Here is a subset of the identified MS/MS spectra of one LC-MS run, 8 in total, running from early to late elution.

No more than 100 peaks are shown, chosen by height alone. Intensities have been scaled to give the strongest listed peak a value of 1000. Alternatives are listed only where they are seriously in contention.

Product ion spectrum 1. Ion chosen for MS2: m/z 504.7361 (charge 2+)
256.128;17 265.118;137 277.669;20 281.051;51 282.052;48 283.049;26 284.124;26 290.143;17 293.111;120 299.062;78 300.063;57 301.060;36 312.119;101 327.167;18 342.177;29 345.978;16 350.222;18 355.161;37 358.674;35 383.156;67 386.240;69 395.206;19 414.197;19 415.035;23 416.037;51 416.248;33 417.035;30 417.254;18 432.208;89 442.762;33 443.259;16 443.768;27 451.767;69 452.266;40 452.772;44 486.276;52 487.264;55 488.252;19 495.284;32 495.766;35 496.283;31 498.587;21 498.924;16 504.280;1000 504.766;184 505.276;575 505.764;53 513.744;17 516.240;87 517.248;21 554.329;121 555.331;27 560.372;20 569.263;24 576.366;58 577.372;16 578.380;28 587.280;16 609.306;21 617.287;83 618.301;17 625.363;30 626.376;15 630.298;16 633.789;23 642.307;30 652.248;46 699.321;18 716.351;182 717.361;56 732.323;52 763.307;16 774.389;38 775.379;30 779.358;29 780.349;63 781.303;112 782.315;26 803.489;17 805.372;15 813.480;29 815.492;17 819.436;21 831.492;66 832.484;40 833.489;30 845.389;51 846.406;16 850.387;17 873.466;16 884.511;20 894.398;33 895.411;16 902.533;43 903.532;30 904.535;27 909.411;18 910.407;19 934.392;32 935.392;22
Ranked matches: {"YEVTPEDR": 0.99}
Protein: Myxochelin non-ribosomal peptide synthetase MxcG (mxcG, A0A7Y4ICS2)
Marked peaks: 265.118 is a2, 290.143 is y2, 293.111 is b2, 414.197 is y7-H2O^2, 516.240 is y4, 517.248 is y4+i, 617.287 is y5, 699.321 is y6-NH3, 716.351 is y6, 717.361 is y6+i, 845.389 is y7

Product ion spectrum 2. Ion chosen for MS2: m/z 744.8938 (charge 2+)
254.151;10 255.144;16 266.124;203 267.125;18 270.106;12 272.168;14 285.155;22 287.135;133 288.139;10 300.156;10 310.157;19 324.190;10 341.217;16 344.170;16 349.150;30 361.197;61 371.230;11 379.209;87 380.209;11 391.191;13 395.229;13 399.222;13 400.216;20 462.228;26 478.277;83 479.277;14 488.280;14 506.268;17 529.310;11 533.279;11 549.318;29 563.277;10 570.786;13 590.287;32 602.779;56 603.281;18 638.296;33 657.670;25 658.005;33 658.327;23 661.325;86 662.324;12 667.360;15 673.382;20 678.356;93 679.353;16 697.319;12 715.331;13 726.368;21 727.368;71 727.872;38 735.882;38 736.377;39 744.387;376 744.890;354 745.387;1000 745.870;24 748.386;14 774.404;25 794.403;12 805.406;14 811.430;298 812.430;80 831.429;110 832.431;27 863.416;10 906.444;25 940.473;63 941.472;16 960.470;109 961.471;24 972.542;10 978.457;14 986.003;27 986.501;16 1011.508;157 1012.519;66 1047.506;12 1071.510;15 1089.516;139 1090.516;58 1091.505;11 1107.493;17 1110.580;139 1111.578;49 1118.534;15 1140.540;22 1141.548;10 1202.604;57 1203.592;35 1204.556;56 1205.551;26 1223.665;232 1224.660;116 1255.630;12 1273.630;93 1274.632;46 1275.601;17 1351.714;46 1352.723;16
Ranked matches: {"HQLVAEPPEELAR": 0.99}
Marked peaks: 266.124 is b2, 267.125 is b2+i, 300.156 is int. VAE, 341.217 is int. QLV, 361.197 is b3-H2O, 379.209 is b3, 380.209 is b3+i, 462.228 is y8-NH3^2, 478.277 is b4, 479.277 is b4+i, 488.280 is y4, 549.318 is b5, 661.325 is b6-NH3, 662.324 is b6-NH3+i, 667.360 is y12-H2O^2, 678.356 is b6, 679.353 is b6+i, 735.882 is precursor-H2O^2, 736.377 is precursor-NH3^2, 744.890 is precursor^2, 794.403 is y7-NH3, 811.430 is y7, 812.430 is y7+i, 940.473 is y8, 941.472 is y8+i, 1011.508 is y9, 1012.519 is y9+i, 1110.580 is y10, 1111.578 is y10+i, 1223.665 is y11, 1224.660 is y11+i, 1351.714 is y12, 1352.723 is y12+i

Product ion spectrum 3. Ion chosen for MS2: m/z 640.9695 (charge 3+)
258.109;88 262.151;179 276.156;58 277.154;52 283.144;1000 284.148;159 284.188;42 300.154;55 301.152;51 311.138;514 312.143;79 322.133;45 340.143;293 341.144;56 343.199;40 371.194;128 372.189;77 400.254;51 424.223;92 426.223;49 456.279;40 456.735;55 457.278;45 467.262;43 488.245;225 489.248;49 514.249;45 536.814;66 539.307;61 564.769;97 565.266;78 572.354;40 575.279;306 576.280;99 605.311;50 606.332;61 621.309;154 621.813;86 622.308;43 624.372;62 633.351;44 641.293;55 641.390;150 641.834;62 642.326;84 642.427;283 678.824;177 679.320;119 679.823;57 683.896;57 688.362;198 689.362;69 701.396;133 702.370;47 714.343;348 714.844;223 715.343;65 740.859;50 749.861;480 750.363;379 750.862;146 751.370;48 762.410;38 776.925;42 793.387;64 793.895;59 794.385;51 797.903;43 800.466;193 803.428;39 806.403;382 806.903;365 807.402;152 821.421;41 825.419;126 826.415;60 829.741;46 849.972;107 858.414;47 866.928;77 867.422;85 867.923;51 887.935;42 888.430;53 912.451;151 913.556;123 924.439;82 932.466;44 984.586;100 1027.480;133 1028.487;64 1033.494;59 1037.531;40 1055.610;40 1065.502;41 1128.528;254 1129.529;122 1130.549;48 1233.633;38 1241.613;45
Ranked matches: {"GMFSGAHSLTETYLNHR": 0.90}
Marked peaks: 426.223 is y3, 539.307 is y4, 702.370 is y5, 740.859 is y13-H2O^2, 749.861 is y13^2, 750.363 is y13^2+i, 750.862 is y13^2+2i, 751.370 is y13^2+3i, 793.387 is y14^2, 793.895 is y14^2+i, 803.428 is y6, 858.414 is y15-NH3^2, 866.928 is y15^2, 932.466 is y7, 1033.494 is y8, 1233.633 is y10

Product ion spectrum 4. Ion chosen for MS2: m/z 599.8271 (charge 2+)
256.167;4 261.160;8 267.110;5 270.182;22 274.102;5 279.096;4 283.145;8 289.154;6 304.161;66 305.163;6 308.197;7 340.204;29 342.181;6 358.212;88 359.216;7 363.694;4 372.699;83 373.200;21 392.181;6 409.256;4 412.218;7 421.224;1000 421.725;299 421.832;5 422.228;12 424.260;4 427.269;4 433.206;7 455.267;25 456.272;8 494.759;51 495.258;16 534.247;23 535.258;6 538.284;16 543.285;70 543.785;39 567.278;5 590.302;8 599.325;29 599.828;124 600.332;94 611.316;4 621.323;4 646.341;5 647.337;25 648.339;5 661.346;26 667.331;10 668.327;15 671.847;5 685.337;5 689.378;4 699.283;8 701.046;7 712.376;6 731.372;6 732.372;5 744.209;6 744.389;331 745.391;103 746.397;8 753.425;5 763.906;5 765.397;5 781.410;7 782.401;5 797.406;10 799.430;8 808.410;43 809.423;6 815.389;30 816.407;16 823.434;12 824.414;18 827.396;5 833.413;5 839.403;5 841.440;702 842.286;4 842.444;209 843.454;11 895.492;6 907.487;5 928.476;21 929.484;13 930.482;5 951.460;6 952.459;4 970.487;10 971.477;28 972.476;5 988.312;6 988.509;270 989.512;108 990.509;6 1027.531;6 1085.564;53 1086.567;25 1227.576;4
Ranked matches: {"LPFPPLTEER": 0.99}
Protein: Ribosome-recycling factor (frr, Q1D1I2)
Marked peaks: 304.161 is y2, 305.163 is y2+i, 308.197 is int. PPL, 340.204 is b3-H2O, 342.181 is int. PFP, 358.212 is b3, 359.216 is b3+i, 363.694 is y6-H2O^2, 372.699 is y6^2, 373.200 is y6^2+i, 412.218 is y7-H2O^2, 421.224 is y7^2, 421.725 is y7^2+i, 422.228 is y7^2+2i, 427.269 is a4, 433.206 is y3, 455.267 is b4, 456.272 is b4+i, 494.759 is y8^2, 495.258 is y8^2+i, 534.247 is y4, 538.284 is int. PPLTE, 543.285 is y9^2, 543.785 is y9^2+i, 599.828 is precursor^2, 600.332 is precursor^2+i, 647.337 is y5, 648.339 is y5+i, 667.331 is int. PPLTEE, 744.389 is y6, 745.391 is y6+i, 746.397 is y6+2i, 823.434 is y7-H2O, 824.414 is y7-NH3, 841.440 is y7, 842.444 is y7+i, 843.454 is y7+2i, 895.492 is b8, 971.477 is y8-NH3, 972.476 is y8-NH3+i, 988.509 is y8, 989.512 is y8+i, 990.509 is y8+2i, 1085.564 is y9, 1086.567 is y9+i

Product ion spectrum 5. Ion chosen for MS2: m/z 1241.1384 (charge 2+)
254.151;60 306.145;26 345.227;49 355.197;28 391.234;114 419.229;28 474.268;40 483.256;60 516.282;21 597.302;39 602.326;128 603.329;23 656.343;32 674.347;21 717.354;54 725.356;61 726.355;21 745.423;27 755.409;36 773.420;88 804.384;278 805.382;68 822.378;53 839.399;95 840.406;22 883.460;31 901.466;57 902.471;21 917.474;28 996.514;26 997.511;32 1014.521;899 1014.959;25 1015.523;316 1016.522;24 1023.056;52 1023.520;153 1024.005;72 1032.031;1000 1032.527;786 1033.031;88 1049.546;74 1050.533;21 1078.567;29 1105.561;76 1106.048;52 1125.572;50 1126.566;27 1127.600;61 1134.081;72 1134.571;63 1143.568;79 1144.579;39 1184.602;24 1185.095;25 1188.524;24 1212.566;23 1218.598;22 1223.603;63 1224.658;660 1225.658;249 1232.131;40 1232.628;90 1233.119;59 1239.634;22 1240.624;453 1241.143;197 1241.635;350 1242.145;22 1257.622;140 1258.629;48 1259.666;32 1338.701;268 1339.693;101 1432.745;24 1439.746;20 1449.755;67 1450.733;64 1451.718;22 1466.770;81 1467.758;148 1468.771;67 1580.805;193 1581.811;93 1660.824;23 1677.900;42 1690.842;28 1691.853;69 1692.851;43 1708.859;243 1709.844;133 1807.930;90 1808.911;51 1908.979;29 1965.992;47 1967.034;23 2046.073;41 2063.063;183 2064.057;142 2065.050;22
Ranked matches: {"ITGFPGTVQNQNPLPISDQEVAR": 0.99}
Protein: Transcription termination/antitermination protein NusG (nusG, Q1D7U8)
Marked peaks: 254.151 is b3-H2O, 306.145 is int. TGF, 345.227 is y3, 355.197 is int. PGTV, 391.234 is a4, 419.229 is b4, 474.268 is y4, 483.256 is int. PGTVQ, 516.282 is b5, 597.302 is int. PGTVQN, 602.326 is y5, 603.329 is y5+i, 656.343 is b7-H2O, 674.347 is b7, 717.354 is y6, 745.423 is a8, 755.409 is b8-H2O, 773.420 is b8, 804.384 is y7, 805.382 is y7+i, 883.460 is b9-H2O, 917.474 is y8, 996.514 is y9-H2O, 997.511 is b10-H2O, 1014.521 is y9, 1015.523 is y9+i, 1016.522 is y9+2i, 1023.520 is y19-NH3^2, 1032.031 is y19^2, 1032.527 is y19^2+i, 1033.031 is y19^2+2i, 1105.561 is y20^2, 1125.572 is b11-H2O, 1126.566 is b11-H2O+i, 1127.600 is y10, 1134.081 is y21^2, 1143.568 is b11, 1144.579 is b11+i, 1184.602 is y22^2, 1185.095 is y22^2+i, 1224.658 is y11, 1225.658 is y11+i, 1232.131 is precursor-H2O^2, 1232.628 is precursor-NH3^2, 1233.119 is precursor-NH3^2+i, 1241.143 is precursor^2, 1241.635 is precursor^2+i, 1242.145 is precursor^2+2i, 1257.622 is b12, 1258.629 is b12+i, 1338.701 is y12, 1339.693 is y12+i, 1449.755 is b14-H2O, 1450.733 is b14-NH3, 1466.770 is y13, 1467.758 is b14, 1468.771 is b14+i, 1580.805 is y14, 1581.811 is y14+i, 1677.900 is b16, 1690.842 is y15-H2O, 1708.859 is y15, 1807.930 is y16, 1908.979 is y17, 1965.992 is y18, 2063.063 is y19, 2064.057 is y19+i, 2065.050 is y19+2i

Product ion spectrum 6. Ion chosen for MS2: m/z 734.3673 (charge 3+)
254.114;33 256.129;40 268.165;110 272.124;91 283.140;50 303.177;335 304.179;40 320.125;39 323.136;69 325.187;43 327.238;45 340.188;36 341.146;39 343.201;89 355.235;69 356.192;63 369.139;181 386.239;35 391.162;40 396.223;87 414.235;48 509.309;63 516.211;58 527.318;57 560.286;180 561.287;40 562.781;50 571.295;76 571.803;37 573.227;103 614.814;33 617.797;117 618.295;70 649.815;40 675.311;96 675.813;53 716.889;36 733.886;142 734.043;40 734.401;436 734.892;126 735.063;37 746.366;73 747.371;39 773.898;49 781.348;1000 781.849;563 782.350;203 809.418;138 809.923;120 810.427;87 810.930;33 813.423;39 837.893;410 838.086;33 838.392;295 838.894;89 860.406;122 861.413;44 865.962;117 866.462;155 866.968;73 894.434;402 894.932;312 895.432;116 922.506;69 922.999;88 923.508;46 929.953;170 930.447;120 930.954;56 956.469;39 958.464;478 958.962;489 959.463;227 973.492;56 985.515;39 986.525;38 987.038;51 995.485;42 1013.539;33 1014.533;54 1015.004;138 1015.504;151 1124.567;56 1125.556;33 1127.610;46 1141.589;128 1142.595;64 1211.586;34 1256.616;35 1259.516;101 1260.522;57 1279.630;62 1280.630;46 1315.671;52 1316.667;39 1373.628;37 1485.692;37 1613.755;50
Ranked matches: {"ATLGALLPDDLAESMERDQR": 0.99}
Marked peaks: 268.165 is b3-H2O, 303.177 is y2, 304.179 is y2+i, 325.187 is b4-H2O, 343.201 is b4, 355.235 is int. LGAL, 386.239 is a5, 396.223 is b5-H2O, 414.235 is b5, 509.309 is b6-H2O, 527.318 is b6, 617.797 is y10^2, 618.295 is y10^2+i, 675.311 is y11^2, 675.813 is y11^2+i, 781.348 is y13^2, 781.849 is y13^2+i, 782.350 is y13^2+2i, 837.893 is y14^2, 838.392 is y14^2+i, 838.894 is y14^2+2i, 894.434 is y15^2, 894.932 is y15^2+i, 895.432 is y15^2+2i, 929.953 is y16^2, 930.447 is y16^2+i, 930.954 is y16^2+2i, 958.464 is y17^2, 958.962 is y17^2+i, 959.463 is y17^2+2i, 1015.004 is y18^2, 1015.504 is y18^2+i

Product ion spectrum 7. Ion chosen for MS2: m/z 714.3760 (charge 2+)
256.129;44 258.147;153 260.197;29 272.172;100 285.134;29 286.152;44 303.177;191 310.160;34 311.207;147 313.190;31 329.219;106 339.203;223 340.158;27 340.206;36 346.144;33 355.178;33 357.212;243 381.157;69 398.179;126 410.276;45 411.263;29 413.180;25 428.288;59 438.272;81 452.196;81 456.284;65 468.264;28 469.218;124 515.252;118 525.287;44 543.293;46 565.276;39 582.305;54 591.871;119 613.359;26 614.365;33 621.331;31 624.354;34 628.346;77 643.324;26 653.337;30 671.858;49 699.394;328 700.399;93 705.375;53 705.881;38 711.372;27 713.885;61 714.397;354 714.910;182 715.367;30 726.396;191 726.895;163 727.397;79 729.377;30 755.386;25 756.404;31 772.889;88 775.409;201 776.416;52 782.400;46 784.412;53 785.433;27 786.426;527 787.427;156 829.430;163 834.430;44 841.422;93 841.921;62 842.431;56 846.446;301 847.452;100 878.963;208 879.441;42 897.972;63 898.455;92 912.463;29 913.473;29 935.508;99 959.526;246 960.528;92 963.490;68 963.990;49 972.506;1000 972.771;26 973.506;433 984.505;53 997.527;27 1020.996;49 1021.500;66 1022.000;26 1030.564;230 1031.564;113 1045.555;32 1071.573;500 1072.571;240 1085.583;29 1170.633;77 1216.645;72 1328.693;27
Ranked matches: {"NPWAIAFLPDQR": 0.99}
Marked peaks: 286.152 is y2-NH3, 303.177 is y2, 355.178 is int. PWA, 381.157 is b3-NH3, 398.179 is b3, 452.196 is b4-NH3, 469.218 is b4, 515.252 is y4, 565.276 is b5-NH3, 582.305 is b5, 628.346 is y5, 653.337 is b6, 705.375 is precursor-H2O^2, 705.881 is precursor-H2O^2+i, 775.409 is y6, 776.416 is y6+i, 782.400 is b7-H2O, 829.430 is y7-NH3, 846.446 is y7, 847.452 is y7+i, 959.526 is y8, 960.528 is y8+i, 1030.564 is y9, 1031.564 is y9+i, 1216.645 is y10
Another precursor seems to contribute: VGTVVWSPLGWAR, charge 2, m/z 714.39; its peaks: 357.212 is b4, 699.394 is y6, 786.426 is y7, 972.506 is y8, 1071.573 is y9, 1170.633 is y10

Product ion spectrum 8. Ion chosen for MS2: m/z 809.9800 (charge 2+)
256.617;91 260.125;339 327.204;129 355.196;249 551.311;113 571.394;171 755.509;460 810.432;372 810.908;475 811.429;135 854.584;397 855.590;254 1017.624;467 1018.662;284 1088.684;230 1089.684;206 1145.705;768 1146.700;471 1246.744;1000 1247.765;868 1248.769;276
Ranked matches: {"TASITGAYVALVLALR": 0.90}
Protein: Ribonuclease PH (rph, Q1DAT4)
Marked peaks: 260.125 is b3, 355.196 is b4-H2O, 571.394 is y5, 755.509 is y7, 854.584 is y8, 855.590 is y8+i, 1088.684 is y10, 1089.684 is y10+i, 1145.705 is y11, 1146.700 is y11+i, 1246.744 is y12

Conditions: Source species: Myxococcus xanthus. The sample: material: cells; treatment: biotin 100 µM and cephalexin 35 µg/ml; time: 4 h; medium: 1% CTT liquid medium; extract: streptavidin enrichment of biotinylated proteins, on-bead tryptic digest. For digestion, trypsin was used. The measurements used Orbitrap Exploris 480 as the mass spectrometer and HCD for fragmentation.